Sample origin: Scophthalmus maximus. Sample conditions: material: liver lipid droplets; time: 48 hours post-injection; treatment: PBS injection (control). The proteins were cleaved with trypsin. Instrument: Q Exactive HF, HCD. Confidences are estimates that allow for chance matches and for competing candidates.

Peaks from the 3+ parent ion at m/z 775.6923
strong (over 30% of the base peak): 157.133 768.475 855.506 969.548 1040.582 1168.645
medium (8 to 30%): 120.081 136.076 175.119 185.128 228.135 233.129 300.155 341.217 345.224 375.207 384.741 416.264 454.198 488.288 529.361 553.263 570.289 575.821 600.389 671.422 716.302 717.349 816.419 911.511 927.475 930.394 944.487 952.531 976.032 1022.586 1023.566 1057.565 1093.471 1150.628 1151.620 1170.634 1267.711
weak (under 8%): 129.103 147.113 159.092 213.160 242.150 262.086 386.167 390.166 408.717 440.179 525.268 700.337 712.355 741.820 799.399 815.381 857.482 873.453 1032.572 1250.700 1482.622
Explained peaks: 147.11 y1, 716.30 y5, 815.38 y6, 930.39 y7, 1093.47 y8, 1482.62 y11, 741.82 y11^2, 129.10 y1-H2O, 712.36 b7-H2O, 120.08 imm. F, 136.08 imm. Y
Ranking:
#1 LDSVESVLPYEYDVFDFC(cam)K, very likely, 90%
PTMs: carbamidomethylation on C18
Theoretical neutral mass: 2324.0559 Da
Bonds covered: 6 of 18
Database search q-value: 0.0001
Order taken from the database: L1-L8, P9-E11, F15-C18
Likely interfering peptide: AIDNGVFVQLVQANSPAALAGLR, charge 3, m/z 775.43; its peaks: 175.12 y1, 185.13 b2, 300.16 b3, 345.22 y3, 416.26 y4, 570.29 b6, 671.42 y7, 768.48 y8, 855.51 y9, 944.49 b9, 969.55 y10, 1040.58 y11, 1057.57 b10, 1168.65 y12, 1267.71 y13